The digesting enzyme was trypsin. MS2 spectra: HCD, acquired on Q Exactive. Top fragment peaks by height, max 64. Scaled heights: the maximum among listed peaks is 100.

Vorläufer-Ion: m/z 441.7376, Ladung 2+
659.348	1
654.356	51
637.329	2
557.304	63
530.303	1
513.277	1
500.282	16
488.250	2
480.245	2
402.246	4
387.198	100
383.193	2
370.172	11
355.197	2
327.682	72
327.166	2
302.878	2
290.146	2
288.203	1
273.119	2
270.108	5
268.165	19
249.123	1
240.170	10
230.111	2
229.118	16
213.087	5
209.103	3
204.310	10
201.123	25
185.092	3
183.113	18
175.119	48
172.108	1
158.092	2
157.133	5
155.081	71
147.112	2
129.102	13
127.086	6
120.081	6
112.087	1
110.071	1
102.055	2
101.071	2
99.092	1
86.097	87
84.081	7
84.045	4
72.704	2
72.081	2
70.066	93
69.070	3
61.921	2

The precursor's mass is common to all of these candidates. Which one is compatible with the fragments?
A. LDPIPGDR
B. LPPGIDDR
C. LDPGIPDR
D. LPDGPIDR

Option C. How many b and y ions does each candidate match? 6 for A, 2 for B, 9 for C and 6 for D.

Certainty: secure, 99%
Annotated peaks:
70.066  imm. P
86.097  imm. L/I
112.087  imm. R-17
127.086  internal-PG-28
155.081  internal-PG
158.092  y1-17
175.119  y1
185.092  internal-DP-28
201.123  a2
213.087  internal-DP
229.118  b2
268.165  internal-PGI
270.108  internal-DPG
273.119  y2-17
290.146  y2
327.682  y6^2
355.197  a4
370.172  y3-17
383.193  b4
387.198  y3
480.245  internal-PGIPD
500.282  y4
557.304  y5
637.329  y6-17
654.356  y6